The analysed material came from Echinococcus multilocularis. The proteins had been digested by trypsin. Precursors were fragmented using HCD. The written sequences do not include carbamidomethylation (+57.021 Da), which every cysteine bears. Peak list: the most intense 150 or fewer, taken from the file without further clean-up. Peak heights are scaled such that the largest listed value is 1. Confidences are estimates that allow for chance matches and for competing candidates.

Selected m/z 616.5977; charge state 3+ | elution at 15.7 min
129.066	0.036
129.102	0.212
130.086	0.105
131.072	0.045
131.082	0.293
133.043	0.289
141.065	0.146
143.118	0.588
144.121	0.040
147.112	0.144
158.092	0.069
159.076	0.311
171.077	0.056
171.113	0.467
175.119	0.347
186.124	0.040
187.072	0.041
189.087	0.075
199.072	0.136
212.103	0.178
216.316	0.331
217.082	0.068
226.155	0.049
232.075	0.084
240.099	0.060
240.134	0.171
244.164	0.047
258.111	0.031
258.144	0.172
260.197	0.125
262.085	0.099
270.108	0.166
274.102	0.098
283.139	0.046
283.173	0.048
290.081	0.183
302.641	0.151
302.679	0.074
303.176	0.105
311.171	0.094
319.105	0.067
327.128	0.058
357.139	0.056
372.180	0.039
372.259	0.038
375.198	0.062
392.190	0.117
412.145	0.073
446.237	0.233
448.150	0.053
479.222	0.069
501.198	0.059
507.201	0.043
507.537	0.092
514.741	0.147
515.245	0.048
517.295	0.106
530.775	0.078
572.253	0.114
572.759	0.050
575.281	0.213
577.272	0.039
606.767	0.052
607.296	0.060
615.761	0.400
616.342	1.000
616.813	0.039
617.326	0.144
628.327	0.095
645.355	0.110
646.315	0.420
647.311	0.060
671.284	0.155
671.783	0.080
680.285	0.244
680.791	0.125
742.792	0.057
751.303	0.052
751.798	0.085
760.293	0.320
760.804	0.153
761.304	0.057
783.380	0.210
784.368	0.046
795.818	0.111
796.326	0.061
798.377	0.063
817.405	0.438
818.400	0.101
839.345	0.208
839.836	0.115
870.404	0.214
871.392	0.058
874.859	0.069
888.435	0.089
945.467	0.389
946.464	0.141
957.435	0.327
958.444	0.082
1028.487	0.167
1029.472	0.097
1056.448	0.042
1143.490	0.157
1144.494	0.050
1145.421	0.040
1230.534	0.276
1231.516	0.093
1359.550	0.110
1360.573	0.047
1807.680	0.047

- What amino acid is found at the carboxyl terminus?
  Arginine, symbol R.

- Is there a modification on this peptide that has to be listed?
  Modifications to report: none.

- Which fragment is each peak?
  * 175.12 = y1 +R
* 375.20 = y3 +AE
* 446.24 = y4 +A
* 575.28 = y5 +E
* 646.32 = y6 +A
* 783.38 = y7 +H
* 392.19 = y7++
* 870.40 = y8 +S
* 957.44 = y9 +S
* 479.22 = y9++
* 1028.49 = y10 +A
* 514.74 = y10++
* 1143.49 = y11 +D
* 572.25 = y11++
* 1230.53 = y12 +S
* 680.29 = y13++ +E
* 795.82 = y15++ +AC
* 839.35 = y16++ +S
* 874.86 = y17++ +A
* 171.11 = b2 +VA
* 258.14 = b3 +S
* 158.09 = y1-NH3
* 606.77 = y12-H2O++
* 671.28 = y13-H2O++
* 751.30 = y14-H2O++
* 751.80 = y14-NH3++
* 240.13 = b3-H2O
* 311.17 = b4-H2O
* 143.12 = a2
* 131.08 = internal AS-CO
* 141.07 = internal AS-H2O
* 159.08 = internal AS
* 187.07 = internal DA
* 189.09 = internal ES-CO
* 199.07 = internal ES-H2O
* 217.08 = internal ES
* 232.08 = internal AC
* 262.09 = internal CE-CO
* 274.10 = internal SDA
* 290.08 = internal CE
* 319.11 = internal SAC
* 448.15 = internal SACE
* 133.04 = Imm-C(cam)
* 144.12 = a2 isotope
* 515.25 = y10++ isotope
* 572.76 = y11++ isotope
* 671.78 = y13-H2O++ isotope
* 680.79 = y13++ isotope
* 796.33 = y15++ isotope
* 958.44 = y9 isotope
* 1144.49 = y11 isotope

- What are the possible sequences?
  VASACESDASSHAEAAER (almost certain, 99%)

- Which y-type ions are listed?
  y1, y3, y4, y5, y6, y7, y8, y9, y10, y11, y12, y13, y15, y16 and y17.

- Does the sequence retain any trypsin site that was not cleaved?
  No.